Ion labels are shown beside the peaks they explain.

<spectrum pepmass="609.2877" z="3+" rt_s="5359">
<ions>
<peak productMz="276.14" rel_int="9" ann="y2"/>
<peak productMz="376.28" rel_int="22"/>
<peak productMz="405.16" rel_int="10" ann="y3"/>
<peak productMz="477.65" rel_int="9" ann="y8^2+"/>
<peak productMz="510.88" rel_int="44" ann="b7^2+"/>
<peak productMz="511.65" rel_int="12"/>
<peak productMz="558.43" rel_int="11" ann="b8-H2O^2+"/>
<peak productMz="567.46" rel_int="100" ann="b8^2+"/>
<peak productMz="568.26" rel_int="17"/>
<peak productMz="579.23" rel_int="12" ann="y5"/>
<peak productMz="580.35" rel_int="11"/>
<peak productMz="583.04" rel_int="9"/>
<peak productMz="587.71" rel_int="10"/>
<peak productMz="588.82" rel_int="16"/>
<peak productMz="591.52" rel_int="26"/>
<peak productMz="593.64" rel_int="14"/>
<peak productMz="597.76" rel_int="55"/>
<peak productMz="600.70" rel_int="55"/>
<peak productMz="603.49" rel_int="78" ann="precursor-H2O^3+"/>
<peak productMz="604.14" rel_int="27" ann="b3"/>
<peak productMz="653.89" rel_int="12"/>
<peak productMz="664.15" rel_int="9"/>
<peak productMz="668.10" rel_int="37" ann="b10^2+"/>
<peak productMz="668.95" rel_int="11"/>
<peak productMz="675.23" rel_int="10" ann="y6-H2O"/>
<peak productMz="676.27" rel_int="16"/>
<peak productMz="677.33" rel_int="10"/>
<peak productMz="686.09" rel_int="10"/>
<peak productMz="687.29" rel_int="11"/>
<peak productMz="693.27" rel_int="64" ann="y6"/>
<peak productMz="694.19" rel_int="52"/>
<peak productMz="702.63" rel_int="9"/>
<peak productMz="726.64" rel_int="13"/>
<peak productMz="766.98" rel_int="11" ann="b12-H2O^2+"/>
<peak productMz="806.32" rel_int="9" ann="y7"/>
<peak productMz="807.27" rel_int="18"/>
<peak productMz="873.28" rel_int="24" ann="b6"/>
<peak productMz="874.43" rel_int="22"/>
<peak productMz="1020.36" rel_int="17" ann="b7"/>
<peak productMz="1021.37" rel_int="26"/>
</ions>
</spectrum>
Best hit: (tmt)-QMDPGDFINSSETR
ID confidence: 90%
PTMs: a TMT 6/10/11-plex tag on the N-terminus
Elemental formula: C73[13C]4H121N20[15N]O28S
Calculated monoisotopic mass: 1824.8515 Da
Error: -5.6 ppm
Matched intensity: 50%
Bonds covered: 8 of 13
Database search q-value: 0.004
From protein: CLIP-associating protein 2 (CLASP2, O75122)
Residues: 806-819
Organism: Homo sapiens
Stretches of unproven order: Q1-D3, P4-D6, T13-R14

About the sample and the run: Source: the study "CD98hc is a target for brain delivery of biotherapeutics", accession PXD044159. The sample derives from Homo sapiens. The protease used was trypsin. The peptide ions were fragmented by CID; the mass spectrometer was Orbitrap Fusion. Fragment masses are of low resolution, good to about 0.5 m/z.